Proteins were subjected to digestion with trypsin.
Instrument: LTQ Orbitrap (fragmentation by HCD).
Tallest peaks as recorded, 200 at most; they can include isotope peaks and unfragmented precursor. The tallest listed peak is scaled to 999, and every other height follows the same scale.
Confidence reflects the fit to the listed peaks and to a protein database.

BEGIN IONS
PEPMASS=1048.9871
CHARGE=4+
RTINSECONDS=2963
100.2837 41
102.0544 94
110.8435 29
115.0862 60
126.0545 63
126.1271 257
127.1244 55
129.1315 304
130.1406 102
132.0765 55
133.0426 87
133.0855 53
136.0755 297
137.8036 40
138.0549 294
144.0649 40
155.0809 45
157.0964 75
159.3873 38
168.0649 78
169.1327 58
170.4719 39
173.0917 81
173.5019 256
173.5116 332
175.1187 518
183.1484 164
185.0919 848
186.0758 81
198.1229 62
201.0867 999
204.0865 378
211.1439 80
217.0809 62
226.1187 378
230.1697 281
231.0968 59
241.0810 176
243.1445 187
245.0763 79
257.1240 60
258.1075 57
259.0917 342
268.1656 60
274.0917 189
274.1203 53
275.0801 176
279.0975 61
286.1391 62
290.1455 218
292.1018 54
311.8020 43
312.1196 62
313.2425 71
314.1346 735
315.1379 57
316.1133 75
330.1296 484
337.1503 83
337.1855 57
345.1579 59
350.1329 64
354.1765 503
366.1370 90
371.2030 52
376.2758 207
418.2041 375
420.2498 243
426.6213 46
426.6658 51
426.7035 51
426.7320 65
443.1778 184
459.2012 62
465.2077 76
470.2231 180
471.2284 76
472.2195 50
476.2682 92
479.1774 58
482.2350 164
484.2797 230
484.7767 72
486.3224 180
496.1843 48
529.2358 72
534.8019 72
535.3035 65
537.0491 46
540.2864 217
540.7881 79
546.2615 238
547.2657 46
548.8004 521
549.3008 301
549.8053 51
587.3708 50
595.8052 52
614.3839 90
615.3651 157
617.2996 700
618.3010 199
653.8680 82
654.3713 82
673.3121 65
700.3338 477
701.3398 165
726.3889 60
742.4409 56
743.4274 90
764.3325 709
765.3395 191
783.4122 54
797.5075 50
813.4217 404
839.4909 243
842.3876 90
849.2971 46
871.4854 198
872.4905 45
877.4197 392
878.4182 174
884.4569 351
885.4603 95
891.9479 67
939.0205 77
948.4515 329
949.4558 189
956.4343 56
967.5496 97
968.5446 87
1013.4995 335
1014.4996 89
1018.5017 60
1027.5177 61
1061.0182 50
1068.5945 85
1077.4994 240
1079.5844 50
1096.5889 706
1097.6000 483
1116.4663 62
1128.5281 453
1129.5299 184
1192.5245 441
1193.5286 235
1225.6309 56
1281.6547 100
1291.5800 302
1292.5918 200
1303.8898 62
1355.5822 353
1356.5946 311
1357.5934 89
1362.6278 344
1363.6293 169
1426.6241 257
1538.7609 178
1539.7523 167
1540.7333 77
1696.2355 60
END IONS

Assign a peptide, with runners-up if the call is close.
  (ac)-AAEEPQQQK(tmt)QEPLGSDSEGVNC(cam)LAYDEAIM(ox)AQQDR (firm)

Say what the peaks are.
- 175.1187: y1
- 290.1455: y2
- 418.2041: y3
- 546.2615: y4
- 617.2996: y5
- 764.3325: y6
- 877.4197: y7
- 948.4515: y8
- 1077.4994: y9
- 1192.5245: y10
- 1355.5822: y11
- 1426.6241: y12
- 185.0919: b2
- 314.1346: b3
- 443.1778: b4
- 1281.6547: b9
- 1538.7609: b11
- 529.2358: y4-NH3
- 700.3338: y6-CH4SO
- 813.4217: y7-CH4SO
- 884.4569: y8-CH4SO
- 1013.4995: y9-CH4SO
- 1128.5281: y10-CH4SO
- 1362.6278: y12-CH4SO
- 157.0964: a2
- 286.1391: a3
- 268.1656: internal PLG
- 312.1196: internal AEE-H2O
- 316.1133: internal DEA
- 330.1296: internal AEE
- 345.1579: internal C(cam)LA
- 350.1329: internal AYD
- 354.1765: internal PQQ
- 459.2012: internal NC(cam)LA
- 470.2231: internal PLGSD
- 479.1774: internal AYDE
- 482.2350: internal PQQQ
- 614.3839: internal QQK(tmt)
- 615.3651: internal K(tmt)QE
- 742.4409: internal QQQK(tmt)
- 743.4274: internal QK(tmt)QE
- 839.4909: internal PQQQK(tmt)
- 967.5496: internal PQQQK(tmt)Q
- 102.0544: immonium E
- 133.0426: immonium C(cam)
- 136.0755: immonium Y
- 230.1697: tag ion
- 126.1271: reporter
- 127.1244: reporter
- 129.1315: reporter
- 130.1406: reporter
- 315.1379: b3 13C
- 471.2284: internal PLGSD 13C
- 547.2657: y4 13C
- 618.3010: y5 13C
- 701.3398: y6-CH4SO 13C
- 765.3395: y6 13C
- 878.4182: y7 13C
- 885.4603: y8-CH4SO 13C
- 949.4558: y8 13C
- 968.5446: internal PQQQK(tmt)Q 13C
- 1014.4996: y9-CH4SO 13C
- 1129.5299: y10-CH4SO 13C
- 1193.5286: y10 13C
- 1356.5946: y11 13C
- 1357.5934: y11 13C2
- 1363.6293: y12-CH4SO 13C
- 1539.7523: b11 13C

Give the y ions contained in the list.
y1, y2, y3, y4, y5, y6, y7, y8, y9, y10, y11 and y12.

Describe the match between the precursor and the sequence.
m/z calculated: 1048.9864. Resulting error: +0.7 ppm.